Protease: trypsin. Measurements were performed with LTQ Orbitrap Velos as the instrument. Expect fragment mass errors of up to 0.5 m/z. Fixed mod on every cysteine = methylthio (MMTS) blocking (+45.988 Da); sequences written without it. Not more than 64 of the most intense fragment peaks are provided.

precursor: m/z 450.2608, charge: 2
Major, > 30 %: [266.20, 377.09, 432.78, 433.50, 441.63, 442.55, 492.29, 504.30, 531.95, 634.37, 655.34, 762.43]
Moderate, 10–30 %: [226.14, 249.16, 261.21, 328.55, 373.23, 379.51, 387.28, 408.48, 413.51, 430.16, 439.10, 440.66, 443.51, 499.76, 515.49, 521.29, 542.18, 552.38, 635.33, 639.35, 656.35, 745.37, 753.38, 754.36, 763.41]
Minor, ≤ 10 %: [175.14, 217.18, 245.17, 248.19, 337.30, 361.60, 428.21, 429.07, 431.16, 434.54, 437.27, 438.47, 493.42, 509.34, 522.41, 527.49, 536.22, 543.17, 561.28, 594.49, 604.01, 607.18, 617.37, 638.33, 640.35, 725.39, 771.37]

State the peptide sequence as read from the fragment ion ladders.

The precursor sits at m/z 450.2608 with charge 2+, so the neutral mass is 898.507 Da.

In the y series, reading runs from the C-terminus and begins at water plus a proton (19.018):
y ion 521.29: +502.27 = a gap of unknown composition
y ion 634.37: +113.08 = L/I
y ion 762.43: +128.06 = K/Q
The last y ion falls 137.08 short of MH+, which corresponds to H

b series, N-terminal residue first, counted from a proton (1.007):
b2 266.20: +265.19 = maybe H + K/Q; order not shown
b4 492.29: +226.09 = maybe E + P, or L/I + L/I; order not shown
b5 639.35: +147.06 = F
b6 753.38: +114.03 = N
From the last b ion to the whole peptide (MH+, less water): 128.12 = K/Q

Joining the ladders at b 492.29 and y 521.29: 113.06 = L/I

The sequence assigned to this spectrum is HQLIFNK, and its computed mass is 898.502 Da. These steps cannot tell L from I or K from Q.

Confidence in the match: near certain
Marked peaks: b(2)-H2O+ (248.19) | b(2)-NH3+ (249.16) | y(2)+ or y(4)++ (261.21) | b(2)+ (266.20) | b(4)+ (492.29) | b(4)+ 13C (493.42) | y(4)+ (521.29) | y(4)+ 13C (522.41) | y(5)-NH3+ (617.37) | y(5)+ (634.37) | y(5)+ 13C (635.33) | b(5)+ (639.35) | b(5)+ 13C (640.35) | a(6)+ (725.39) | y(6)-NH3+ (745.37) | b(6)+ (753.38) | y(6)+ (762.43) | y(6)+ 13C (763.41)